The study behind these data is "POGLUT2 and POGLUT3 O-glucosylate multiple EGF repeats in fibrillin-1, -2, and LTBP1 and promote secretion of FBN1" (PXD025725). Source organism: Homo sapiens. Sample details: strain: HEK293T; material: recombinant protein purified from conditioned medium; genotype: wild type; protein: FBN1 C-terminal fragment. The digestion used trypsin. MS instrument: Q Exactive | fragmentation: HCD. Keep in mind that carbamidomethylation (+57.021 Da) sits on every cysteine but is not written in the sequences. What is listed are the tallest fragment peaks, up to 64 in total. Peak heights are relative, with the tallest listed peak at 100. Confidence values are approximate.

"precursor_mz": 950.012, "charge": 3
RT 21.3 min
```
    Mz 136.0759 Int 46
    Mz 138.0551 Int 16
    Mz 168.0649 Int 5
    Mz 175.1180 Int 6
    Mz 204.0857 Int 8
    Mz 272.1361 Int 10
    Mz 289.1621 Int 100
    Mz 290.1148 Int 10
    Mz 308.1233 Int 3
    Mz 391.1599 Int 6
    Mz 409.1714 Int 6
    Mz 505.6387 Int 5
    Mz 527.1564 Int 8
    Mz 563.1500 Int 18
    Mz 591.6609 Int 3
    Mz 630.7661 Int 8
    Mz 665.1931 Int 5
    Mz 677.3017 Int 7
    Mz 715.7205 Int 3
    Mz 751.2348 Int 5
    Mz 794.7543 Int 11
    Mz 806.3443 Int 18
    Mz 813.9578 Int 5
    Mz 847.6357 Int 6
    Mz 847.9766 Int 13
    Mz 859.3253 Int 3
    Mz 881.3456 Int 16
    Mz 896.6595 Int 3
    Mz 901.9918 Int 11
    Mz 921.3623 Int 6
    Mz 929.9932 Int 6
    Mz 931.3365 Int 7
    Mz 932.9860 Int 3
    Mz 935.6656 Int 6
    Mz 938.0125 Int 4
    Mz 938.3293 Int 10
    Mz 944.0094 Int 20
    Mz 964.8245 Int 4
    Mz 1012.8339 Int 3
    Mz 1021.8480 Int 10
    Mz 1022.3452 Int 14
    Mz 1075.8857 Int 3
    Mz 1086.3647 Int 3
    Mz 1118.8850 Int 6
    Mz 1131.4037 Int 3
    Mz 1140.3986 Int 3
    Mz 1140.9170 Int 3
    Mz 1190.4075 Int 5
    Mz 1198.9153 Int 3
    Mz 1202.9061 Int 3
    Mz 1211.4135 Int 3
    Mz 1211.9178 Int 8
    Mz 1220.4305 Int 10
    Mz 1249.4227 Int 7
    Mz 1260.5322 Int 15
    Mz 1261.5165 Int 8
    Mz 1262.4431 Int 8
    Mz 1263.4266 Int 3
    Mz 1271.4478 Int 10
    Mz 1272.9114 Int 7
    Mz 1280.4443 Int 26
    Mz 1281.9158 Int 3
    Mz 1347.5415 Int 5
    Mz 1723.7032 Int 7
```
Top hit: GSYTCECNDGFTASPNQDECLDNR and a calcium ion in place of two protons (+37.947 Da), position not fixed by the fragments
Probability: 90%
Taxon: Homo sapiens; Observed mass: 2847.014 Da
Fragment matches: Imm-Y = 136.0759, y1 = 175.1180, y2-17 = 272.1361, y2 = 289.1621, b3-18 = 290.1148, b3 = 308.1233, b4-18 = 391.1599, b4 = 409.1714, y10^2+ = 630.7661, y5 = 677.3017, y6 = 806.3443, y21^3+ = 847.6357, y21^3+ iso1 = 847.9766, y22^3+ = 901.9918, y7 = 921.3623, p-18^3+ = 944.0094, y18^2+ = 1075.8857, y19-18^2+ = 1131.4037, y19^2+ = 1140.3986, y20-18^2+ = 1211.4135, y20-17^2+ = 1211.9178, y20^2+ = 1220.4305, y10 = 1260.5322, y21-17^2+ = 1262.4431, y11 = 1347.5415, y15 = 1723.7032